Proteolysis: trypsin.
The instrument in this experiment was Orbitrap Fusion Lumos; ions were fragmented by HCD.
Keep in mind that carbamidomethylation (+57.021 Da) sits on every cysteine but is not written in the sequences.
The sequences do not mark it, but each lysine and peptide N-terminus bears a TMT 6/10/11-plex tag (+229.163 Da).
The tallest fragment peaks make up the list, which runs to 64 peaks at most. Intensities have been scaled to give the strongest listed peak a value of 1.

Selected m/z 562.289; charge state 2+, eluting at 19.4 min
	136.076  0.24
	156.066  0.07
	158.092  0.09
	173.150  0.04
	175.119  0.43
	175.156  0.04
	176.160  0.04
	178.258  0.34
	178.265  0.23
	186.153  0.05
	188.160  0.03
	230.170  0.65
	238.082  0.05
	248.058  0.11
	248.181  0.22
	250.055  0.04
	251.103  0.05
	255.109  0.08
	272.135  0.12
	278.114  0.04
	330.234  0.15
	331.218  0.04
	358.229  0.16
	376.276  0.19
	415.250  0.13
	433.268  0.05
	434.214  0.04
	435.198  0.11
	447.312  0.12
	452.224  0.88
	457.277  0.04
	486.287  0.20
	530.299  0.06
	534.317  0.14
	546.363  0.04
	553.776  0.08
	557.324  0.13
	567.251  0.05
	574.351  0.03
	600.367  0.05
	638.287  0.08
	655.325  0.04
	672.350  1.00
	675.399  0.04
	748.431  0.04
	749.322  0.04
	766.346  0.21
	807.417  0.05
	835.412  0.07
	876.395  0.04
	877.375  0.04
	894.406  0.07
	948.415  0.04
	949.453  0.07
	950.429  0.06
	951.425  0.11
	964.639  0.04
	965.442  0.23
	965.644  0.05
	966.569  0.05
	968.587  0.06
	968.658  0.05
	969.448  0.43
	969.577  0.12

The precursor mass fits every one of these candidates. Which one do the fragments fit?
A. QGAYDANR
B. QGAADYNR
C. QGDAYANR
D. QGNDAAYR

B fits best.

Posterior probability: 99%
Fragment matches:
* 136.076 = imm. Y
* 158.092 = y1-17
* 175.119 = y1
* 230.170 = cleaved tag
* 272.135 = y2-17
* 278.114 = internal YN
* 330.234 = a1
* 358.229 = b1
* 415.250 = b2
* 434.214 = y3-18
* 435.198 = y3-17
* 452.224 = y3
* 486.287 = b3
* 553.776 = p-17^2
* 557.324 = b4
* 567.251 = y4
* 638.287 = y5
* 655.325 = b5-17
* 672.350 = b5
* 749.322 = y7-17
* 766.346 = y7
* 807.417 = a6
* 835.412 = b6
* 949.453 = b7